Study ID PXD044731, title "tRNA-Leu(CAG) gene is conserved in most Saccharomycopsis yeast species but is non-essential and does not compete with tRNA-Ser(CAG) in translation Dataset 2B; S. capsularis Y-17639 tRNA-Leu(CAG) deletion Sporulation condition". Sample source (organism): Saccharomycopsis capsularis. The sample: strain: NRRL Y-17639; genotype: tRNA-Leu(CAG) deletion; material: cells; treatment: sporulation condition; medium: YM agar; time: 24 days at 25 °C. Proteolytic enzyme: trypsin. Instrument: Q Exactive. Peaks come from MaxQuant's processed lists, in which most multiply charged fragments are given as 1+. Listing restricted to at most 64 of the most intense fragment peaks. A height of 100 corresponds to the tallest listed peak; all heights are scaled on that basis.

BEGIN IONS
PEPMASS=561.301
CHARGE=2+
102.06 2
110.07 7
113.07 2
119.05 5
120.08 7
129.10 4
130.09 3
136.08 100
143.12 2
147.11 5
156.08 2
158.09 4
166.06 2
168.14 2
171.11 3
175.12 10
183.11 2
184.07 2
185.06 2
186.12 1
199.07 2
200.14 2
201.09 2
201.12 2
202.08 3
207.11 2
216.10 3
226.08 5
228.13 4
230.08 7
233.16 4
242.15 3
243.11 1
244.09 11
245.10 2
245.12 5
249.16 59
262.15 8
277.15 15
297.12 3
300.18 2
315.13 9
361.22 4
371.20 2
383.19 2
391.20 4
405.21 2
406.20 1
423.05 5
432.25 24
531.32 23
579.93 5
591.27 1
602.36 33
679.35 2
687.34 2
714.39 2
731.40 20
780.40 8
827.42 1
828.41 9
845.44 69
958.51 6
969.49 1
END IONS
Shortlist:
1) YLNEAVAVSR, 0.99
Modified residues: none
Calculated mass: 1120.5877 Da
Explained intensity: 80%
Bond coverage: 8 of 9
From protein: Pyrimidine-specific carbamoyl phosphate synthase-aspartate carbamoyl transferase (DASC09_030610, A0AAV5QM84)
Residues: 1155-1164
Order not fixed by the main ion series: Y1-L2
Fragment annotation: {"175.12": "y1", "262.15": "y2", "361.22": "y3", "432.25": "y4", "531.32": "y5", "602.36": "y6", "731.40": "y7", "845.44": "y8", "277.15": "b2", "391.20": "b3", "591.27": "b5", "158.09": "y1-NH3", "245.12": "y2-NH3", "827.42": "y8-H2O", "828.41": "y8-NH3", "249.16": "a2", "143.12": "internal AV-CO", "171.11": "internal AV", "200.14": "internal LN-CO", "201.09": "internal EA", "216.10": "internal NE-CO", "226.08": "internal NE-H2O", "228.13": "internal LN", "242.15": "internal AVA", "244.09": "internal NE", "297.12": "internal NEA-H2O", "315.13": "internal NEA", "102.06": "immonium E", "136.08": "immonium Y"}